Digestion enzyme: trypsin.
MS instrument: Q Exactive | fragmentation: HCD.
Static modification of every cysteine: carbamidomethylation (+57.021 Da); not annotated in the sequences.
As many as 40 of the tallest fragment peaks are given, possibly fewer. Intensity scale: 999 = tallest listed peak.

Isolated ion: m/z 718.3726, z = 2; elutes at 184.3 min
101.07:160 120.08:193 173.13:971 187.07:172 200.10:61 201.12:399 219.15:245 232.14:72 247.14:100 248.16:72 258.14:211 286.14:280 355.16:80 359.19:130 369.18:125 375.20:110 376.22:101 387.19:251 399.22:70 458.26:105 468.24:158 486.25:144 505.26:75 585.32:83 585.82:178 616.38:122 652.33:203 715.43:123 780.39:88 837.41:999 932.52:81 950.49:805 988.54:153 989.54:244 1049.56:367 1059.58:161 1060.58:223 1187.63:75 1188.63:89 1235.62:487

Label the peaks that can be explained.
837.41 -> y7, 173.13 -> a2, 950.49 -> y8, 1235.62 -> y11, 201.12 -> b2, 1049.56 -> y9, 286.14 -> int. GEV, 387.19 -> b4, 258.14 -> b3, 652.33 -> y5, 120.08 -> imm. F, 187.07 -> int. GE, 101.07 -> imm. Q, 468.24 -> b5-H2O, 486.25 -> b5, 359.19 -> y3-NH3, 369.18 -> b4-H2O, 458.26 -> a5, 376.22 -> y3, 780.39 -> y6, 505.26 -> y4, 248.16 -> y2, 399.22 -> int. IGEV

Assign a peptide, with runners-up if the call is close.
#1 SIGEVLGQFEQTK	0.99
Likely co-fragmented peptide: FVQAGSEVSALLGR/2 at m/z 717.39, with 232.14 -> y2, 247.14 -> b2, 375.20 -> b3, 616.38 -> y6, 988.54 -> y10, 1059.58 -> y11, 1187.63 -> y12